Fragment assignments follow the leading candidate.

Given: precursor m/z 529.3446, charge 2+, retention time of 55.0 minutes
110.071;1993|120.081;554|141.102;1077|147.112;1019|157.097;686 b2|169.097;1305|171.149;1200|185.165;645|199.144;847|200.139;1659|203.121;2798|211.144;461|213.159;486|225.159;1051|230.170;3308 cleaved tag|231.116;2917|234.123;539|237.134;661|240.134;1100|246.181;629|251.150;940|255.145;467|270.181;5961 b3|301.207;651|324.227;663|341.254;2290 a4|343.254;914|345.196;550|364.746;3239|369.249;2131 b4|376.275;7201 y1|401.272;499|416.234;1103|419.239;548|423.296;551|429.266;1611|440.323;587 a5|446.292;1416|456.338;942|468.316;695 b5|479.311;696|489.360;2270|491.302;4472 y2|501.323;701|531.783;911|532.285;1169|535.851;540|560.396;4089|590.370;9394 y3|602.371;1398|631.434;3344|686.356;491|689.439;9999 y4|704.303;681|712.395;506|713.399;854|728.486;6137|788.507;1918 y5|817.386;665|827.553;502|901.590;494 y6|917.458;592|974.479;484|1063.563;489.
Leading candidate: VGLVVVDK(tmt), 99%
PTMs: a TMT 6/10/11-plex tag on K8 | Molecular formula: C46[13C]4H89N10[15N]O13 | Mass error: +0.1 ppm | Bond coverage: 6 of 7 | Source protein: Complement C3 (C3, A0ABI8ASK7) | Protein positions: 594-601 | Protein's organism: Felis catus | Order taken from the database: V1-G2

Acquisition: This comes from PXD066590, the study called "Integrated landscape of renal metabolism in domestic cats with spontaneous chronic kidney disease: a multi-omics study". Sample source (organism): Felis catus. Experimental condition: material: kidney medulla. Digestion was done with trypsin. The instrument was Orbitrap Fusion Lumos.